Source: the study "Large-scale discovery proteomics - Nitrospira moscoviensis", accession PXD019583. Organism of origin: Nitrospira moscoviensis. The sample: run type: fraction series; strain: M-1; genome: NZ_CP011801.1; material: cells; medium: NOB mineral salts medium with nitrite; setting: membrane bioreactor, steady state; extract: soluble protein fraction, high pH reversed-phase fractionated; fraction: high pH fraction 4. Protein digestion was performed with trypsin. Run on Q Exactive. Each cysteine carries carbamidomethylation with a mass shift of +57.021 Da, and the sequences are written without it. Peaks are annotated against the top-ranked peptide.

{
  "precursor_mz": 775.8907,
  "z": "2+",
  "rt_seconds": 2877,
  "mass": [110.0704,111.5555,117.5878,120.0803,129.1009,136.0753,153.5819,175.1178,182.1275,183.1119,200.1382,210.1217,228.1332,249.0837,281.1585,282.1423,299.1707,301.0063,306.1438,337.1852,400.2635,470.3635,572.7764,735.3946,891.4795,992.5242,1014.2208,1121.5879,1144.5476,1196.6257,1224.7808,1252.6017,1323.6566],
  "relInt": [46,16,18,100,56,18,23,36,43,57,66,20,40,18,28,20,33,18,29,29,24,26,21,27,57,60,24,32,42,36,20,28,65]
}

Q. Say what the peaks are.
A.
m/z 175.1178: y1
m/z 200.1382: a2
m/z 210.1217: b2-H2O
m/z 228.1332: b2
m/z 281.1585: b3-H2O
m/z 282.1423: b3-NH3
m/z 299.1707: b3
m/z 735.3946: y7
m/z 891.4795: y9
m/z 992.5242: y10
m/z 1121.5879: y11
m/z 1144.5476: b12-H2O
m/z 1252.6017: y12
m/z 1323.6566: y13

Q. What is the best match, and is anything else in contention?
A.
1. QVAMETGVSASTLTR - 99%